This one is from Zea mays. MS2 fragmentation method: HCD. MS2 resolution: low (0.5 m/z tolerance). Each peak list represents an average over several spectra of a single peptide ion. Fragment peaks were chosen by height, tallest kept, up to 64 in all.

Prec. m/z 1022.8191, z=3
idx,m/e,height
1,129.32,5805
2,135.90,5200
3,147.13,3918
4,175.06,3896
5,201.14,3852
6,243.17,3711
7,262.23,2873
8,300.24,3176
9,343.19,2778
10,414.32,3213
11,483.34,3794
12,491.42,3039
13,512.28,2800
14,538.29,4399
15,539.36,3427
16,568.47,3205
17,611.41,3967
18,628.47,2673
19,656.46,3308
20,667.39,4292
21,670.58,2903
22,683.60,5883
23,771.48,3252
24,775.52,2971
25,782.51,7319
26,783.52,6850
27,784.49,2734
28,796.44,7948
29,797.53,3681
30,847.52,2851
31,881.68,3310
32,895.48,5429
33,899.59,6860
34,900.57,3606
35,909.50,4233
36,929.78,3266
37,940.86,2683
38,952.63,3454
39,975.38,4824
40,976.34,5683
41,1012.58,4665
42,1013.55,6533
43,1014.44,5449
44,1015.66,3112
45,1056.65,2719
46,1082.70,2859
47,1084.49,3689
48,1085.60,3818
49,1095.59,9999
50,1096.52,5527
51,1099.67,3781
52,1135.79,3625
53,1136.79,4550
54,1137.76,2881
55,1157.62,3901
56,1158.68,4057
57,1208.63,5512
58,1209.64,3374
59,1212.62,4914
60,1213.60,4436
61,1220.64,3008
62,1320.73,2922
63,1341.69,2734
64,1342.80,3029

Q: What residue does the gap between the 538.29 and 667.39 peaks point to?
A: They sit 129.10 apart, and that matches glutamate (E) (residue mass 129.04).

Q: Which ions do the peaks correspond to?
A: 147.13 -> y1 +K; 262.23 -> y2 +D; 538.29 -> y4 +FE; 667.39 -> y5 +E; 796.44 -> y6 +E; 895.48 -> y7 +V; 1095.59 -> y9 +AE; 1208.63 -> y10 +L; 1084.49 -> y18++; 656.46 -> b6; 771.48 -> b7 +D; 899.59 -> b9 +GA; 1012.58 -> b10 +I; 1099.67 -> b11 +S; 1082.70 -> b11-NH3; 343.19 -> a3; 628.47 -> a6; 797.53 -> y6 isotope; 900.57 -> b9 isotope; 1096.52 -> y9 isotope; 1209.64 -> y10 isotope

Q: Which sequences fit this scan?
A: KIEDAVDGAISW[Oxidation]LDSNQLAEVEEFEDK - very high, 99%

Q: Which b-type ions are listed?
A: b6, b7, b9, b10 and b11.